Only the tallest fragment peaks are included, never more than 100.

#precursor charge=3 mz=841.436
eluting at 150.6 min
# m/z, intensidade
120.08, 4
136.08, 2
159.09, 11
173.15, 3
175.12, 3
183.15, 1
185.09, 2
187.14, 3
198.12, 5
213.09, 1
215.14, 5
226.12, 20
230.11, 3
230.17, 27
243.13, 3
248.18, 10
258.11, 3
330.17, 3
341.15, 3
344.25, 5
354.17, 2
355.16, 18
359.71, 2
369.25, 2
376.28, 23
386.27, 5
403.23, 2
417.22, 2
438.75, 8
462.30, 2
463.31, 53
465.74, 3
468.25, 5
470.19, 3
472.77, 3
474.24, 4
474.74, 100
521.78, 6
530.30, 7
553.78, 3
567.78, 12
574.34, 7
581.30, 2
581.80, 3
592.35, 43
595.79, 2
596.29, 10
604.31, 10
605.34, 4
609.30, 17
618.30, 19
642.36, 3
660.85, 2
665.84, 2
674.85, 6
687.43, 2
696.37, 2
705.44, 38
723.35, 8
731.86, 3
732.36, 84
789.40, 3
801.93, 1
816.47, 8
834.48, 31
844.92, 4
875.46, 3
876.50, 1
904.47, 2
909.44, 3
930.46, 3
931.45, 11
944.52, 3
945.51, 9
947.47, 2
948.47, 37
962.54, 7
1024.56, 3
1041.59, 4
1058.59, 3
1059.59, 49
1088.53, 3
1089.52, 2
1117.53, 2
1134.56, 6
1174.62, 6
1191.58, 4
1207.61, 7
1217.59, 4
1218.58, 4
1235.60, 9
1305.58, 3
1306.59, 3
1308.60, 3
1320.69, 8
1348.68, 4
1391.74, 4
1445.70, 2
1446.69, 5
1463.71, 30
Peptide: [TMT6plex]-RWSSSDWTLDPQELESK[TMT6plex] (confident, 99%)
Modified residues: a TMT 6/10/11-plex tag on the N-terminus and a TMT 6/10/11-plex tag on K17
Elemental formula: C106[13C]8H174N26[15N]2O36
Share of listed intensity explained: 86%
Cleavages seen: 13 of 16
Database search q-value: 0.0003
Measured neutral mass: 2521.286 Da
Order not fixed by the main ion series: W2-S5
Ions assigned: immonium W (159.09), int DP-CO (185.09), int TL-CO (187.14), int PQ-CO (198.12), int DP (213.09), int TL (215.14), int PQ (226.12), int QE-CO (230.11), cleaved tag (230.17), int EL (243.13), int QE (258.11), int TLD (330.17), int DPQ (341.15), int PQE (355.16), y1 (376.28), b1 (386.27), b5^2 (417.22), y2 (463.31), b6-H2O^2 (465.74), int PQEL (468.25), int DPQE (470.19), y6-H2O^2 (472.77), b6^2 (474.74), y7-NH3^2 (521.78), y7^2 (530.30), b7^2 (567.78), y3-H2O (574.34), y3 (592.35), b8-H2O^2 (609.30), b8^2 (618.30), b3-NH3 (642.36), b9-H2O^2 (665.84), b9^2 (674.85), y4-H2O (687.43), y4 (705.44), b10-H2O^2 (723.35), b10^2 (732.36), y5-H2O (816.47), y5 (834.48), b12^2 (844.92), b13^2 (909.44), b6-H2O (930.46), b6-NH3 (931.45), y6-H2O (944.52), y6-NH3 (945.51), b6 (948.47), y6 (962.54), y7-H2O (1041.59), y7 (1059.59), b7-NH3 (1117.53), b7 (1134.56), y8 (1174.62), a8 (1207.61), b8-H2O (1217.59), b8-NH3 (1218.58), b8 (1235.60), a9 (1320.69), b9 (1348.68), b10-H2O (1445.70), b10-NH3 (1446.69), b10 (1463.71)

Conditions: Taxon: Homo sapiens. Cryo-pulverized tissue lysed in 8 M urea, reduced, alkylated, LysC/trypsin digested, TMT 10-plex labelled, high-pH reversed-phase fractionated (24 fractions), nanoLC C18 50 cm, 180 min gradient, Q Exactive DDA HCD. Protein digestion was performed with trypsin. The peptide ions were fragmented by HCD; the mass spectrometer was Q Exactive.